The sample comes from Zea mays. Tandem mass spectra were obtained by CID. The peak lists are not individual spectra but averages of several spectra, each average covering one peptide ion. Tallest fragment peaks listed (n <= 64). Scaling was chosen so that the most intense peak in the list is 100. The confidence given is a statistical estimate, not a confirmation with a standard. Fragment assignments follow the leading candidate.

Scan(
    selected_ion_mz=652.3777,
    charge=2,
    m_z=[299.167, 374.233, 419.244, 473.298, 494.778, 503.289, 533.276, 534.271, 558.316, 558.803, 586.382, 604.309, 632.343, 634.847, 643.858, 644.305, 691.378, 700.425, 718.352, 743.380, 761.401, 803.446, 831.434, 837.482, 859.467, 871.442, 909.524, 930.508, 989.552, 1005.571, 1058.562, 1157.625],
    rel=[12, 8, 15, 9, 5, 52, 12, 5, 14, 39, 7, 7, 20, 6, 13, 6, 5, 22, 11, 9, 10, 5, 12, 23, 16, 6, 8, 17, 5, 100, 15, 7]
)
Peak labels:
  1005.571 y9
  503.289 y9^2
  558.803 y10-17^2
  837.482 y7
  700.425 y6
  632.343 internal-PAHNLV
  930.508 b9
  1058.562 b10
  419.244 y7^2
  643.858 p-17^2
  533.276 internal-PAHNL
  831.434 b8
  299.167 b3
  718.352 b7
  473.298 y4
  374.233 y3
  586.382 y5
  1157.625 b11
  604.309 b6
  534.271 internal-PAHNL M+1
  803.446 a8
  494.778 y9-17^2
Peptide: GLQPAHNLVQVK (99%)
Molecular formula: C58H98N18O16; Share of listed intensity explained: 83%